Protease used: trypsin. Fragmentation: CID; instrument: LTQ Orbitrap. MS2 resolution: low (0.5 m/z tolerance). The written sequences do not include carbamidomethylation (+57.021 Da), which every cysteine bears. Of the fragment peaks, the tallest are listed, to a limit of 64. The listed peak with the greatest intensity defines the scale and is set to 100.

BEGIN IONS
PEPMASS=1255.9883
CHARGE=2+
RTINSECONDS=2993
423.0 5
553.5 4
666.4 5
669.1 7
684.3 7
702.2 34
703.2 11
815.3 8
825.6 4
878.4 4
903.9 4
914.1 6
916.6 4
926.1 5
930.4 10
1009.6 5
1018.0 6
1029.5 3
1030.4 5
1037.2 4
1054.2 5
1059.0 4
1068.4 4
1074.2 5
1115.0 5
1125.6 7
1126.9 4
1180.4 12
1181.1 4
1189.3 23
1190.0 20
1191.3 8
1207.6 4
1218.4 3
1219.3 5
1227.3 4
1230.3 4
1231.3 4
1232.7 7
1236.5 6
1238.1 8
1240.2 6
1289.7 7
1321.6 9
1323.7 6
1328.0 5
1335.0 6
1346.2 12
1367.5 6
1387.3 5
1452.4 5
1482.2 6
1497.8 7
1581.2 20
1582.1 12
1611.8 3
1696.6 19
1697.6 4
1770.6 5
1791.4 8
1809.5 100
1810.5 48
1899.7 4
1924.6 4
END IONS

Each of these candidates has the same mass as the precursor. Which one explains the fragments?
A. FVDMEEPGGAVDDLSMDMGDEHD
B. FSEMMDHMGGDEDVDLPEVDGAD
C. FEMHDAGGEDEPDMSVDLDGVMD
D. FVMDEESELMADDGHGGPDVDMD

Select B (FSEMMDHMGGDEDVDLPEVDGAD). Matching b and y ions: 3 for A, 19 for B, 3 for C and 2 for D.

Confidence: 99%
Peak identities: 1809.5 (b16), 1810.5 (b16 isotope), 702.2 (y7), 1189.3 (b22++), 1581.2 (b14), 1696.6 (b15), 1180.4 (b22-H2O++), 1582.1 (b14 isotope), 703.2 (y7 isotope), 930.4 (y9), 815.3 (y8), 1791.4 (b16-H2O), 1367.5 (b12), 1482.2 (b13), 1770.6 (y17), 878.4 (b7), 1697.6 (b15 isotope), 1029.5 (y10)